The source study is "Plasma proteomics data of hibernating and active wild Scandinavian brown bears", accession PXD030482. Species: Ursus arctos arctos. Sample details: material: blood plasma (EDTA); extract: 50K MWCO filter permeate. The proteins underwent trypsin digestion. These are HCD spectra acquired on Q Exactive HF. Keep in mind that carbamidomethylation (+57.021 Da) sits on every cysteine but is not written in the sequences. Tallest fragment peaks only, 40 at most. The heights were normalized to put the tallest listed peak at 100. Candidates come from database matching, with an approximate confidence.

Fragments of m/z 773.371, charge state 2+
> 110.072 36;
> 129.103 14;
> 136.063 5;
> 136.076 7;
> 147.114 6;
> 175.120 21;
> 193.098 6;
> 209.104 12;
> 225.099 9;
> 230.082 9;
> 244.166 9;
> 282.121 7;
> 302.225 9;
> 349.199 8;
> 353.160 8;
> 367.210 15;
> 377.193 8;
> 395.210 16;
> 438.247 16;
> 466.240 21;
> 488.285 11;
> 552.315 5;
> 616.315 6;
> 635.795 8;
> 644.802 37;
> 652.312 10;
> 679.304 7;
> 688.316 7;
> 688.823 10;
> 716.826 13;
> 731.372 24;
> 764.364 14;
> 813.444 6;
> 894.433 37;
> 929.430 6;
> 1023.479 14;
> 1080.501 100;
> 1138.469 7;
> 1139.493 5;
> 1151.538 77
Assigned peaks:
* 110.07 = immonium H
* 136.08 = immonium Y
* 175.12 = y1
* 209.10 = int(HA)
* 225.10 = int(SH)
* 282.12 = int(GSH)
* 353.16 = int(GSHA)
* 367.21 = a4
* 377.19 = b4-H2O
* 395.21 = b4
* 438.25 = a5
* 466.24 = b5
* 488.29 = y4
* 635.80 = y12-H2O++
* 644.80 = y12++
* 652.31 = b7
* 679.30 = y13-H2O++
* 688.32 = y13++
* 688.82 = y13++ 13C
* 716.83 = y14++
* 731.37 = y7
* 764.36 = precursor-H2O++
* 894.43 = y8
* 929.43 = b10
* 1023.48 = y9
* 1080.50 = y10
* 1151.54 = y11
Best hit: IGSHAGEYGGEALER
Assignment confidence: very strong
Could also be: none in contention
PTMs: none | Formula: C65H100N20O24 | Calculated monoisotopic mass: 1544.7219 Da | Cleavages seen: 11 of 14 | From protein: Hemoglobin subunit alpha (HBA, P68235) | Location: 18-32 | Order taken from the database: A12-E14